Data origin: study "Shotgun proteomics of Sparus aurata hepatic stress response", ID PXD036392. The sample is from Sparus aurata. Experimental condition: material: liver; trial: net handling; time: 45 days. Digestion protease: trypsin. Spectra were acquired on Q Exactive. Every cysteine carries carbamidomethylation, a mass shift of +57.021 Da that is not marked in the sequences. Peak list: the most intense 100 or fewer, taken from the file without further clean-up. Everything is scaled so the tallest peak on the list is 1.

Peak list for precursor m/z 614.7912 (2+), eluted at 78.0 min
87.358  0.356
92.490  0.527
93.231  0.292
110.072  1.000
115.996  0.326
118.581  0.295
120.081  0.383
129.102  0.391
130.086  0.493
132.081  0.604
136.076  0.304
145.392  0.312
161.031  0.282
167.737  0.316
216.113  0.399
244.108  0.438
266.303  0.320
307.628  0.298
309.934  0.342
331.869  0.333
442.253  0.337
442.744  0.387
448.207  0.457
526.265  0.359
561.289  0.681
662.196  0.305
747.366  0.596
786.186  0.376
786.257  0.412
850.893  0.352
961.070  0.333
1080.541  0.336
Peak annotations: 448.21 = y4, 561.29 = y5, 747.37 = y6, 244.11 = b2, 129.10 = y1-H2O, 130.09 = y1-NH3, 216.11 = a2, 110.07 = immonium H
Putative IDs:
1. GWTHWLEGDK | 90%
PTMs: none; Molecular formula: C57H77N15O16; Monoisotopic mass: 1227.5673 Da; Intensity explained: 34%; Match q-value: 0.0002; Protein: Cellular retinoic acid-binding protein 1 (rbp5, A0A671WK85)